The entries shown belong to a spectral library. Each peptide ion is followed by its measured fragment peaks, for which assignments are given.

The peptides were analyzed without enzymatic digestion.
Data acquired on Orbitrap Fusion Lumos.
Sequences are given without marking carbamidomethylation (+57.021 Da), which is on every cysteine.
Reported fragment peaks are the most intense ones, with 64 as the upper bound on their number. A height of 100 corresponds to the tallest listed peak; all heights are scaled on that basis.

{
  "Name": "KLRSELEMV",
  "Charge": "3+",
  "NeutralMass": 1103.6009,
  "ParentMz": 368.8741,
  "peaks": [[102.055, 13, "imm. E"], [104.053, 28, "imm. M"], [110.071, 3], [118.086, 28, "y1"], [120.081, 3], [129.102, 7], [130.050, 3], [131.118, 3], [136.075, 4], [195.112, 3], [199.180, 3], [230.966, 8], [235.118, 3], [243.133, 3, "int(EL)"], [326.692, 4], [349.202, 3], [355.220, 3, "b6-H2O^2+"], [398.286, 4, "b3"], [447.262, 3], [458.272, 3], [486.265, 10, "int(LRSE)"], [516.313, 8], [554.304, 5], [569.339, 9], [586.365, 15, "a5"], [596.352, 4, "b5-H2O"], [597.335, 28, "b5-NH3"], [599.349, 9], [614.360, 54, "b5"], [615.309, 7], [651.355, 3], [653.371, 18], [664.410, 3], [682.428, 17], [697.396, 3], [698.383, 3], [699.449, 84, "a6"], [700.396, 4], [710.422, 15, "b6-NH3"], [715.409, 5], [717.406, 4], [725.392, 12], [727.445, 62, "b6"], [728.392, 15], [737.462, 4], [743.402, 16], [745.404, 9], [747.400, 4], [750.424, 30], [762.386, 5], [765.461, 6], [811.468, 12], [828.493, 61, "a7"], [838.477, 12, "b7-H2O"], [839.465, 10, "b7-NH3"], [856.487, 100, "b7"], [861.458, 5], [864.488, 5], [866.506, 3], [881.517, 12], [882.505, 5], [894.505, 8], [911.529, 12], [928.505, 10]]
}
ID confidence: firm, 99%

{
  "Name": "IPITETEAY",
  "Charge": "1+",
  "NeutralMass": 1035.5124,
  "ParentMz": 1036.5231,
  "peaks": [[182.081, 7, "y1"], [183.149, 73, "a2"], [201.087, 6], [203.102, 9], [211.144, 100, "b2"], [213.086, 11], [215.139, 9], [231.097, 48], [253.117, 7, "y2"], [268.165, 6], [284.123, 6, "int(TEA-H2O)"], [294.180, 41, "int(PIT-H2O)"], [296.122, 5], [302.133, 20, "int(TEA)"], [306.216, 10], [312.190, 61, "int(PIT)"], [314.133, 24, "int(TET-H2O)"], [324.227, 22, "b3"], [326.170, 8, "int(ITE-H2O)"], [332.144, 21, "int(TET)"], [342.128, 12], [344.179, 7, "int(ITE)"], [395.226, 6], [397.207, 9], [397.280, 7, "a4"], [407.264, 19, "b4-H2O"], [408.248, 6], [413.166, 7], [413.237, 11], [423.222, 34], [425.165, 6], [425.274, 32, "b4"], [427.218, 8], [431.175, 5, "int(ETEA)"], [441.233, 60, "int(PITE)"], [443.175, 24], [461.186, 17, "int(TETE)"], [496.202, 5], [506.261, 6], [514.212, 18], [514.285, 5], [524.270, 46], [526.321, 15, "a5"], [532.223, 14], [536.306, 25, "b5-H2O"], [542.280, 24, "int(PITET)"], [554.317, 24, "b5"], [627.298, 6], [627.368, 7, "a6"], [635.304, 8], [637.353, 22, "b6-H2O"], [643.329, 7], [653.311, 28], [655.364, 15, "b6"], [671.322, 34, "int(PITETE)"], [714.365, 6], [724.349, 12], [742.359, 23], [756.413, 8, "a7"], [766.394, 14, "b7-H2O"], [784.405, 19, "b7"], [855.444, 6, "b8"], [905.421, 9, "y8-H2O"], [923.432, 10, "y8"]]
}
ID confidence: firm, 99%

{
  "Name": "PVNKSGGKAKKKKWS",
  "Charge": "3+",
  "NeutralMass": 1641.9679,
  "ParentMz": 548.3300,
  "peaks": [[129.102, 3], [169.133, 6, "a2"], [197.128, 3, "b2"], [243.144, 1, "int(NK)"], [275.102, 1], [292.128, 1, "y2"], [519.305, 4], [525.309, 2], [534.311, 2], [543.311, 3], [714.925, 1, "y13-H2O^2+"], [804.505, 1, "y6"], [875.540, 3, "y7"], [1060.539, 1], [1077.565, 6], [1099.669, 1, "y10-H2O"], [1155.727, 3], [1204.707, 7, "y11"], [1332.807, 5, "y12"], [1341.810, 5], [1351.840, 4, "b13"], [1429.825, 3, "y13-NH3"], [1446.849, 33, "y13"], [1509.939, 2, "a14"], [1519.928, 2, "b14-H2O"], [1537.927, 12, "b14"], [1545.916, 16, "y14"], [1556.900, 2], [1624.953, 6], [1642.973, 100, "precursor"]]
}
ID confidence: firm, 99%